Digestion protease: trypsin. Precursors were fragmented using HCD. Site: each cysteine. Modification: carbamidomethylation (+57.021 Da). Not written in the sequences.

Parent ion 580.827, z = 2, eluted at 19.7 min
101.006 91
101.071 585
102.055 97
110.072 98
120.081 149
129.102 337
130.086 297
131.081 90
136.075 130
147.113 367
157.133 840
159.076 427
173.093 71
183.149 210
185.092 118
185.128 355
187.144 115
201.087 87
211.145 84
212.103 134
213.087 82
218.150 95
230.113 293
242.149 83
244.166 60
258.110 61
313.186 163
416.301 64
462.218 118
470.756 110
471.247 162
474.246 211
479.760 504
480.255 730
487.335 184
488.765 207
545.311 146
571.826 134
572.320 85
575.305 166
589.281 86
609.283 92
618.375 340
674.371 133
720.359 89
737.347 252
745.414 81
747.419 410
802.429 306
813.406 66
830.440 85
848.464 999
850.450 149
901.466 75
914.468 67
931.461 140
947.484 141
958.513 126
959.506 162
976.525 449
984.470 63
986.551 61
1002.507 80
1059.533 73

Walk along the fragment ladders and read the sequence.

The precursor at m/z 580.827, charge 2+, has a neutral mass of 1159.639 Da.

y ions in order from the C-terminus, measured from water plus a proton (19.018):
y1 147.113: +128.095 = K
y3 416.301: +269.188 = tentatively L/I + R, order unknown
y4 487.335: +71.034 = A
y5 618.375: +131.040 = M
y6 747.419: +129.044 = E
y7 848.464: +101.045 = T
y8 976.525: +128.061 = Q
From: last y ion; to: whole peptide (MH+); difference: 184.12 = tentatively A + L/I, order unknown

Here is the b series, read from the N-terminus and starting from a proton (1.007):
b2 185.128: +184.121 = tentatively A + L/I, order unknown
b3 313.186: +128.058 = Q

Partial sequence: [gap 184.121]QTEMA[gap 269.188]K.

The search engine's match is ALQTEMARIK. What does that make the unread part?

AL accounts for the 184.121 gap (calc. 184.121).
RI accounts for the 269.188 gap (calc. 269.185).
Its calculated mass is 1159.638 Da, and the precursor gives 1159.639.

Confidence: 99%
Explained peaks:
848.46	y7
157.13	a2
480.26	y8-NH3 2+
101.07	Imm-Q
479.76	y8-H2O 2+
976.53	y8
747.42	y6
147.11	y1
185.13	b2
618.38	y5
129.10	y1-H2O
130.09	y1-NH3
230.11	int(QT)
488.77	y8 2+
487.34	y4
313.19	b3
959.51	y8-NH3
545.31	y9 2+
571.83	parent-H2O 2+
212.10	int(QT-H2O)
958.51	y8-H2O
102.06	Imm-E
242.15	int(LQ)
416.30	y3